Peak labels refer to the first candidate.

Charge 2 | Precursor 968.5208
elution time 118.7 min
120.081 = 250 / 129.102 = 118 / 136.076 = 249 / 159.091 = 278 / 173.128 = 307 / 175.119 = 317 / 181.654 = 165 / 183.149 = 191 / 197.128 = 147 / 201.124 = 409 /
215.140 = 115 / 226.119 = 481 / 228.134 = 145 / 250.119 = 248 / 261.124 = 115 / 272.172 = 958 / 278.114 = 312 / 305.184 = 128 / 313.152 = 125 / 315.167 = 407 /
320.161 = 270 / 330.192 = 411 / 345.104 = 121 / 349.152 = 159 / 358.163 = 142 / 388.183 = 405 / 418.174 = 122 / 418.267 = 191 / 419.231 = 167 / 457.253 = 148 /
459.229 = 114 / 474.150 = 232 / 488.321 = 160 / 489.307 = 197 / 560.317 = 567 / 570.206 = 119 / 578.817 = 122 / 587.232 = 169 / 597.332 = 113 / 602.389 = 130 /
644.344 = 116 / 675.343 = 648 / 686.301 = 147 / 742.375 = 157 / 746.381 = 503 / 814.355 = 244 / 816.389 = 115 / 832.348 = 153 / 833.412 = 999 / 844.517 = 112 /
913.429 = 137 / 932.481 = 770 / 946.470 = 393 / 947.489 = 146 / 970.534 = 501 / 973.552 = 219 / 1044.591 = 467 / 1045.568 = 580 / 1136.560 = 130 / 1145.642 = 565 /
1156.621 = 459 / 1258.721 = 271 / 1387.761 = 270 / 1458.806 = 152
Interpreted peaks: {"y11": 1145.642, "y10": 1044.591, "b2": 201.124, "b3": 315.167, "a2": 173.128, "y12": 1258.721, "y13": 1387.761, "immonium Y": 136.076, "y9": 973.552, "y5": 489.307, "y4": 418.267, "int NYA": 349.152, "y14": 1458.806, "y6": 602.389, "y3": 305.184, "y1-H2O": 129.102, "y8": 844.517}
Suggested sequence: SINYAELTAELELALASK (0.99)
Modified residues: none; Formula: C86H142N20O30; Precursor error: +3.6 ppm; Bond coverage: 13 of 17; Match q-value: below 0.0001; Protein match: Probable fatty acyl-CoA transferase Rv3272 (Rv3272, P96877); Protein positions: 296-313; Measured neutral mass: 1935.027 Da

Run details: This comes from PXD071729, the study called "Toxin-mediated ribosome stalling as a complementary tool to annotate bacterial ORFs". The origin of the sample is Mycobacterium tuberculosis H37Rv. enzyme=trypsin. Source instrument: Orbitrap Eclipse.